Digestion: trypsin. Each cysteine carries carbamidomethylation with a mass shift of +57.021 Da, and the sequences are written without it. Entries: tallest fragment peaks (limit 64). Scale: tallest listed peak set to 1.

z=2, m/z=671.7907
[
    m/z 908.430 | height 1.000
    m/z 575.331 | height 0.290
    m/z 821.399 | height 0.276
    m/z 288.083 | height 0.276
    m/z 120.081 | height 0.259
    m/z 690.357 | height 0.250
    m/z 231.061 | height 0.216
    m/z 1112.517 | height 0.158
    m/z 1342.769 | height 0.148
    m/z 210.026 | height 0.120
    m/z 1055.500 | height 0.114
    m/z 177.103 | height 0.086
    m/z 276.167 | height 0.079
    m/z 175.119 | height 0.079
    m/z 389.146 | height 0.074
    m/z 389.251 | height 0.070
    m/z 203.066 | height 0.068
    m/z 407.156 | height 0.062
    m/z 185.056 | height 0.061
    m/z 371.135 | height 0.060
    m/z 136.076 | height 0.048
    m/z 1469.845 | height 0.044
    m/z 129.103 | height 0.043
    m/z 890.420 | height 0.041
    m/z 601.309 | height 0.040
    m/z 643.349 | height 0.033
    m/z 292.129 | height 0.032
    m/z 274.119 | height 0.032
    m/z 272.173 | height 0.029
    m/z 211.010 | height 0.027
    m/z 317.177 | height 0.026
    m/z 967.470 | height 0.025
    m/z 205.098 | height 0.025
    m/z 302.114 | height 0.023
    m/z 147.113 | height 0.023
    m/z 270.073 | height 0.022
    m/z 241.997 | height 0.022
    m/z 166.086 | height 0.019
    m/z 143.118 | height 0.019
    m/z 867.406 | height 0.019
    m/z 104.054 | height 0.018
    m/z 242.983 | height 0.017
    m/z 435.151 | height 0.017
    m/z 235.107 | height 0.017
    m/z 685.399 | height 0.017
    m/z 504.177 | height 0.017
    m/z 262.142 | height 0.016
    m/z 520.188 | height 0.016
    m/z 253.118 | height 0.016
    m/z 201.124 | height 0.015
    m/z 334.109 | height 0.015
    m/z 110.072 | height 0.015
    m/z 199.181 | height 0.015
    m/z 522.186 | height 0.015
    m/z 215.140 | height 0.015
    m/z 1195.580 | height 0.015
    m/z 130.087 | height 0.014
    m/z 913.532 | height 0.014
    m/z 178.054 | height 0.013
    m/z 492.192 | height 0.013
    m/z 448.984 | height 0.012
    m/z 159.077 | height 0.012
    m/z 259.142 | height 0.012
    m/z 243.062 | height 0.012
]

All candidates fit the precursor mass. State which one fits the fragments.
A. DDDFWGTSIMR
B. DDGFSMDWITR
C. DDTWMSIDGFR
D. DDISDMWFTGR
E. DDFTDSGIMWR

DDGFSMDWITR (B).

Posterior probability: 0.99
Assigned peaks: 104.054 immonium M; 120.081 immonium F; 175.119 y1+; 177.103 internal GF-CO; 203.066 a2+; 205.098 internal GF; 215.140 internal IT; 231.061 b2+; 235.107 internal FS; 259.142 y2-NH3+; 270.073 b3-H2O+; 274.119 internal DW-CO; 276.167 y2+; 288.083 b3+; 292.129 internal GFS; 302.114 internal DW; 334.109 internal SMD; 389.251 y3+; 407.156 a4+; 435.151 b4+; 504.177 b5-H2O+; 520.188 internal SMDW; 522.186 b5+; 575.331 y4+; 690.357 y5+; 821.399 y6+; 890.420 y7-H2O+; 908.430 y7+; 1055.500 y8+; 1112.517 y9+